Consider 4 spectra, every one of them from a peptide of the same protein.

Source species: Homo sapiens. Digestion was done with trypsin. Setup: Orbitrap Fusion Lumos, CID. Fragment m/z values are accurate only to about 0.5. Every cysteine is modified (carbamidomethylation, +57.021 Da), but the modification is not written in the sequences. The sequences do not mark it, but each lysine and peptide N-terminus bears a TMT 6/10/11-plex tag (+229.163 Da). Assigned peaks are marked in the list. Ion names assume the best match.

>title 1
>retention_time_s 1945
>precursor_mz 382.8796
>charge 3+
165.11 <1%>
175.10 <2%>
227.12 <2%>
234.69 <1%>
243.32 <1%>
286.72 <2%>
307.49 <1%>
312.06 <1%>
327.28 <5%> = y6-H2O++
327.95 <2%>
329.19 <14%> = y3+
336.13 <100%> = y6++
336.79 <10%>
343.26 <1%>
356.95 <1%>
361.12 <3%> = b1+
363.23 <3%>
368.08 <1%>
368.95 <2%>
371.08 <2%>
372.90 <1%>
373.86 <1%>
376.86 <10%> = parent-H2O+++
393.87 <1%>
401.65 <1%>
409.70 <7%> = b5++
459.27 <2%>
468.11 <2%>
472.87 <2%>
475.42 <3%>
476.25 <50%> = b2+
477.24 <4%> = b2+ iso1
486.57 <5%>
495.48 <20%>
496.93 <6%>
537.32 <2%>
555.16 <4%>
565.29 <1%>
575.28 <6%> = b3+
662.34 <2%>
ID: MDVSRPGR (confidence 0.99)

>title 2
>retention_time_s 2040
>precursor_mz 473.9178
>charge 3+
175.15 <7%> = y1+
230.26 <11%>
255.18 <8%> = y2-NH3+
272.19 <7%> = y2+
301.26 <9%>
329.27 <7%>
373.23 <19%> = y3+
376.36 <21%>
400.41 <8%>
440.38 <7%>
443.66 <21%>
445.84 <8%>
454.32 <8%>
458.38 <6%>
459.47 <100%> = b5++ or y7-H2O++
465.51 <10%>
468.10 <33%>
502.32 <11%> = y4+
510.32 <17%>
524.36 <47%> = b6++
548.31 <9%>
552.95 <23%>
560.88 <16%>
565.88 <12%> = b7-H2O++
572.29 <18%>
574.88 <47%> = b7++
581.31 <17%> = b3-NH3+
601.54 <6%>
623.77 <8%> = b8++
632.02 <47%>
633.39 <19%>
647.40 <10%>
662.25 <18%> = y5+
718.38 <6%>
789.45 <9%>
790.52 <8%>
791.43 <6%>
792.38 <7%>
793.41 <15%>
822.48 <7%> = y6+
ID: RVLCCETPR (confidence 0.99)

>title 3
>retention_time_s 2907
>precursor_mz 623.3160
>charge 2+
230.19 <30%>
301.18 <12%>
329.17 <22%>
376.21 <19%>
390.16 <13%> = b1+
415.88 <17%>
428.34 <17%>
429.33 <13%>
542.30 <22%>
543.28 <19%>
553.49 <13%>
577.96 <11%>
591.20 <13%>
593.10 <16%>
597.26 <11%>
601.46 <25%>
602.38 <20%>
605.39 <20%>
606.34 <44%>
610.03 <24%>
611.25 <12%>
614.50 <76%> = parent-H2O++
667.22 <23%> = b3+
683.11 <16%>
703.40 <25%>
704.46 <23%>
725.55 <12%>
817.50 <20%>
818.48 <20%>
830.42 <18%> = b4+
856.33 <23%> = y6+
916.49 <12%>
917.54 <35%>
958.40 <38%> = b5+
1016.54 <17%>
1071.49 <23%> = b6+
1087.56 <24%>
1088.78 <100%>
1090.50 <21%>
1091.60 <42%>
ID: CYNYQIR (confidence 0.98)

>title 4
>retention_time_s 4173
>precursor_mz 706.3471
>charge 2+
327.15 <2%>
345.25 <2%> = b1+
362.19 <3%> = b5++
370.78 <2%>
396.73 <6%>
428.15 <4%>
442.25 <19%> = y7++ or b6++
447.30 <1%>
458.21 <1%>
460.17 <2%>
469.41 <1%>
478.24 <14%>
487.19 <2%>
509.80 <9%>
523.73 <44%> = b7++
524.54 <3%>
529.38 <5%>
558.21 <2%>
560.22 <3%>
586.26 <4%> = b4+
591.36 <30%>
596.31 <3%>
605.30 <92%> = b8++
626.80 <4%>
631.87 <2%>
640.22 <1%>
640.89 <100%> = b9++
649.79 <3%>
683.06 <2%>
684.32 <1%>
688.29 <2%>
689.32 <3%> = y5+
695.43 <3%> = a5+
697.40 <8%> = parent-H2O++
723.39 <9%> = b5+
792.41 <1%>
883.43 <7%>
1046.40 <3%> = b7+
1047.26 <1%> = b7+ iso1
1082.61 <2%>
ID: DLAGHCYYAL (confidence 0.99)

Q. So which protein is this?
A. Mucin-5AC (MUC5AC, P98088).